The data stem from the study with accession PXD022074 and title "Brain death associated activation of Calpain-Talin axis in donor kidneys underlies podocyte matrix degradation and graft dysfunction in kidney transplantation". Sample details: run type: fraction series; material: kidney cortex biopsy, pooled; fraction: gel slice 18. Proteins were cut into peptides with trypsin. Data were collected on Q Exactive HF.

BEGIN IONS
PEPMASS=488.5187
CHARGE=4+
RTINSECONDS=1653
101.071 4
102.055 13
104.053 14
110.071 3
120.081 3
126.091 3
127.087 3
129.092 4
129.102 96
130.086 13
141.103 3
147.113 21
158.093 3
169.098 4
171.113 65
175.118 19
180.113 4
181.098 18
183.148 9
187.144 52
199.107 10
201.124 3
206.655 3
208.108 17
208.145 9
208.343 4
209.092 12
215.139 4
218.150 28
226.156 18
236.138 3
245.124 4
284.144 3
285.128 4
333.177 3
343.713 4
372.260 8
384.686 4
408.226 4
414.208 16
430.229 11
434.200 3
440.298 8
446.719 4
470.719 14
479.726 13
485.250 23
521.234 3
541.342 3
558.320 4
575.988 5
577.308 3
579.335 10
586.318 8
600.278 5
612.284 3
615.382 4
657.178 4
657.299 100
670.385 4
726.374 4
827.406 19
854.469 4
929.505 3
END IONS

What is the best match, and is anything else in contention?
1. QPPESLKLEAGDKKPDAK	secure

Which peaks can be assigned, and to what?
129.102 y1-H2O
218.150 y2
147.113 y1
208.108 b2-H2O
102.055 imm(E)
130.086 y1-NH3
209.092 b2-NH3
430.229 y4
586.318 y11++
575.988 y16+++
558.320 y5
343.713 y6++
854.469 y16-H2O++
101.071 a1
201.124 y2-NH3
333.177 y3
434.200 b4-H2O
929.505 y9
577.308 y11-H2O++
521.234 b5-H2O